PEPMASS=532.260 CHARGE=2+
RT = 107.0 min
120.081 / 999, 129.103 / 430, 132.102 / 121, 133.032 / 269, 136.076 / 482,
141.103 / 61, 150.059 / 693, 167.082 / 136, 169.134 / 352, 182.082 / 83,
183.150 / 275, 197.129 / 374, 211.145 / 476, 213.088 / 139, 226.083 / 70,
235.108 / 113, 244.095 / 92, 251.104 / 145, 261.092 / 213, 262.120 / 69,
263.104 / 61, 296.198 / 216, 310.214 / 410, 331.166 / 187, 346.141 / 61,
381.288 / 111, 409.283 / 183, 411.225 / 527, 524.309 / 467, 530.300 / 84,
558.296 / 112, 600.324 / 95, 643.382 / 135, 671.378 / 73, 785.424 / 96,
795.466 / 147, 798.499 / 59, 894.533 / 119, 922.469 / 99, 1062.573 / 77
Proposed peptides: {"LPVVDFNEM": "99%"}
Modified residues: none
Elemental formula: C48H74N10O15S
Backbone bonds with an ion: 7 of 8
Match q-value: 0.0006
Protein's organism: Homo sapiens
Observed mass: 1062.505 Da
Order not fixed by the main ion series: L1-P2
Annotated peaks:
120.081	imm. F
150.059	y1
411.225	PVVD internal
211.145	b2
524.309	b5
310.214	b3
197.129	PV internal
169.134	PV-CO internal
183.150	a2
296.198	PVV internal
261.092	y2-H2O
409.283	b4
643.382	a6
235.108	DF-CO internal
558.296	PVVDF internal
381.288	a4
785.424	b7
244.095	NE internal
671.378	b6
226.083	NE-H2O internal
262.120	FN internal
263.104	DF internal

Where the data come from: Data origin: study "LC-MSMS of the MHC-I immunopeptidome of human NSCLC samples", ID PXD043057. The sample was taken from Homo sapiens. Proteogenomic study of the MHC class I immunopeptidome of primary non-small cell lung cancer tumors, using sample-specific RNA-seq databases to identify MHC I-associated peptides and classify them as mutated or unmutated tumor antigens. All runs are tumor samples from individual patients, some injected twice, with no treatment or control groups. Sample details: material: lung tumor tissue; clinical group: non-small cell lung carcinoma; extract: MHC class I immunoprecipitation (W6/32), eluted peptides. Digestion protocol: none (no protease). The measurements were made on orbitrap.